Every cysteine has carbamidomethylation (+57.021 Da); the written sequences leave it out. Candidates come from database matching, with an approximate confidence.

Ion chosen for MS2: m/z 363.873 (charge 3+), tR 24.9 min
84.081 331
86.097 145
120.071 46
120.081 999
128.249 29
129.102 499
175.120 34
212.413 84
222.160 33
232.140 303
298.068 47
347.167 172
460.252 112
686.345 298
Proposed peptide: FKKPELDGR [secure]
Mods: none
Chemical formula: C49H80N14O14
Share of listed intensity explained: 76%
Bond coverage: 5 of 8
Neutral mass: 1088.597 Da
Residues the ladder does not order: F1-K3, P4-E5
Fragment ions:
immonium K-NH3: 84.081
immonium L/I: 86.097
immonium F: 120.081
y1: 175.120
y2: 232.140
y3: 347.167
y4: 460.252
y6: 686.345

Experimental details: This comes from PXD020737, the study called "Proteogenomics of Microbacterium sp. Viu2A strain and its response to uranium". In terms of species, the sample is from Microbacterium sp. Sample conditions: strain: Viu2A. Digestion was done with trypsin. Acquired on Q Exactive HF.